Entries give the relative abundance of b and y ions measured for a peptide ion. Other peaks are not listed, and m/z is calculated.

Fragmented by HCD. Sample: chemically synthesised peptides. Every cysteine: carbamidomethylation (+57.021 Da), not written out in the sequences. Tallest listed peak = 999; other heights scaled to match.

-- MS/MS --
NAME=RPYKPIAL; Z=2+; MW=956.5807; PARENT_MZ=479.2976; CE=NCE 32
m/z;интенсивность;отнесение
132.102;579;y1
203.139;509;y2
254.161;110;b2
321.690;839;b5++
378.232;460;b6++
413.276;140;y4
413.750;220;b7++
417.224;210;b3
545.319;999;b4
642.372;60;b5
755.456;480;b6
826.493;120;b7

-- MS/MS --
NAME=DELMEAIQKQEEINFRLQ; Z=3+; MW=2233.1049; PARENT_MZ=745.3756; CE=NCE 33
m/z;интенсивность;отнесение
147.076;999;y1
245.077;639;b2
260.160;180;y2
358.161;350;b3
416.262;50;y3
563.330;90;y4
652.852;70;y10++
677.373;240;y5
716.881;50;y11++
790.457;130;y6
808.941;80;y13++
873.463;150;y14++
919.500;140;y7
938.983;260;y15++
995.525;80;y16++
1048.542;150;y8
1176.601;170;y9

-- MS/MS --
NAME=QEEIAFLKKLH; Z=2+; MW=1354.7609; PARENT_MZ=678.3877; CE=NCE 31
m/z;интенсивность;отнесение
156.077;999;y1
258.108;50;b2
269.161;80;y2
387.151;70;b3
397.256;60;y3
428.774;30;y7++
500.235;30;b4
525.351;50;y4
549.837;30;y9++
600.853;20;b10++
638.435;40;y5
785.503;60;y6
831.425;50;b7
856.540;100;y7
969.624;30;y8
1098.667;30;y9
1200.699;40;b10

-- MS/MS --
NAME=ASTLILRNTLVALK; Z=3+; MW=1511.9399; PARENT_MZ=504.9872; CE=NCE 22
m/z;интенсивность;отнесение
147.113;10;y1
159.076;150;b2
260.124;20;b3
331.234;20;y3
373.208;60;b4
430.302;80;y4
457.793;70;y8++
485.788;10;b9++
486.292;40;b5
514.335;320;y9++
543.386;40;y5
570.877;849;y10++
627.419;609;y11++
644.434;10;y6
677.943;999;y12++
721.459;330;y13++
758.477;50;y7